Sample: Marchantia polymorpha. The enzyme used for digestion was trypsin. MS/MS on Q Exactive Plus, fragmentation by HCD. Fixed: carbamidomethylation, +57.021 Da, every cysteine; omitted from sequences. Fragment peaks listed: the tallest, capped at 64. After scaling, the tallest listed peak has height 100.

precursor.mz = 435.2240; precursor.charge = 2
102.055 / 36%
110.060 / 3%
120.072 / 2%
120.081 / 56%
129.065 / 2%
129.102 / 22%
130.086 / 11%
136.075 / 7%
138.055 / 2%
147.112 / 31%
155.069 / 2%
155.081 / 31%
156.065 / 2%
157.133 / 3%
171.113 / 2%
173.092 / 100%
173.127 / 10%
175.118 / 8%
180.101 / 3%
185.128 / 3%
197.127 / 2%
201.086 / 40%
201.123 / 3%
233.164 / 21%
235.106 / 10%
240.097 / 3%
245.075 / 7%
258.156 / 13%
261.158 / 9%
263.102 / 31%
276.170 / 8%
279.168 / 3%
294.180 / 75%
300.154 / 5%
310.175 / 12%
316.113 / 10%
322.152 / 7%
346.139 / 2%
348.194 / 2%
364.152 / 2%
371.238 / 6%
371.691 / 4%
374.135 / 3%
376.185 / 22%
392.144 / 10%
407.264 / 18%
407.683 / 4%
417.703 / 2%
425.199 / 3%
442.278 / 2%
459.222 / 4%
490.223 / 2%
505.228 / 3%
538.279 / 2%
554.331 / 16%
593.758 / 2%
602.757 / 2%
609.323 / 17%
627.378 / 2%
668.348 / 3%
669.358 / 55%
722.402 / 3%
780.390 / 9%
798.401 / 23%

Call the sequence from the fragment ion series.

Neutral mass 868.433 Da (precursor m/z 435.2240, 2+).

y ions: C-terminus first, starting mass water plus a proton (19.018):
y1 147.112: +128.094 = K
y2 294.180: +147.068 = F
y3 407.264: +113.084 = L/I
y4 554.331: +147.067 = F
y5 669.358: +115.027 = D
y6 798.401: +129.043 = E
Going from the last y ion to the whole peptide (MH+): 71.04 = A

b ladder from the N-terminus, baseline proton = 1.007:
b2 201.086: +200.079 = a gap that may be A + E (this step gives no order)
b3 316.113: +115.027 = D

For the matched peptide, AEDFIFK, the calculated mass is 868.433 Da. The mass differences alone cannot distinguish L from I.

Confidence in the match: 0.99
Peak identities:
E immonium 102.055
F immonium 120.081
y1-H2O 129.102
y1-NH3 130.086
y1 147.112
a2 173.092
b2 201.086
FI-CO internal 233.164
DF-CO internal 235.106
ED internal 245.075
FI internal 261.158
DF internal 263.102
y2-H2O 276.170
y2 294.180
b3 316.113
EDF-H2O internal 374.135
DFI internal 376.185
EDF internal 392.144
y3 407.264
EDFI internal 505.228
y4 554.331
y5 669.358
y6-H2O 780.390
y6 798.401